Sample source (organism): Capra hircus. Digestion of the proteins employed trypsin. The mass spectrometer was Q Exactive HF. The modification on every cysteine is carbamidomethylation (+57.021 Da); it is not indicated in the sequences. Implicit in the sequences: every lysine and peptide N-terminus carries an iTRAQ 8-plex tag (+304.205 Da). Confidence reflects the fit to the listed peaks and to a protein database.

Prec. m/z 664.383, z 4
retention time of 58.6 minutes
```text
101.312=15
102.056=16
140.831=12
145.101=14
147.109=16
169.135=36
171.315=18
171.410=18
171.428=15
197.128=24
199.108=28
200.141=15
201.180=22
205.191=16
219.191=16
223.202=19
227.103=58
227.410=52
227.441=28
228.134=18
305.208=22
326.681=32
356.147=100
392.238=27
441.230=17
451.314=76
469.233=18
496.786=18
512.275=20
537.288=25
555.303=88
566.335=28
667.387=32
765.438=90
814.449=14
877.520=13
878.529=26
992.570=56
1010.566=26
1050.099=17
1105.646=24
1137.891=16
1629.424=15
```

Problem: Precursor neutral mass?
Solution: Neutral mass = 4 × (m/z − 1.00728) = 2653.503 Da.

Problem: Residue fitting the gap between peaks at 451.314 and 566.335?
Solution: The peaks are 115.021 apart, matching aspartate (D) with residue mass 115.027.

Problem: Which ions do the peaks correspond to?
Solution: Imm-E at 102.056, int(PV) at 197.128, int(PE) at 227.103, int(LN) at 228.134, whole tag at 305.208, b1 at 392.238, y1 at 451.314, y6-H2O 2+ at 496.786, b2-H2O at 537.288, b2 at 555.303, y2 at 566.335, y3 at 667.387, b4 at 765.438, y4 at 814.449, b5 at 878.529, b6 at 992.570, y6 at 1010.566, b7 at 1105.646

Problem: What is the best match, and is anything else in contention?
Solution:
* SYPILNIPEELAPVFTDK | 90%

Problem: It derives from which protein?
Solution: Carboxylic ester hydrolase (LOC102188340, A0A452G5N9), residues 370 to 387; the same sequence is also encoded elsewhere (other genes: 2).

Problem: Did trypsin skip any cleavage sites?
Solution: There are none.

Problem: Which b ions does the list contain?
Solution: b1, b2, b4, b5, b6 and b7.

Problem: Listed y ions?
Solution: y1, y2, y3, y4 and y6.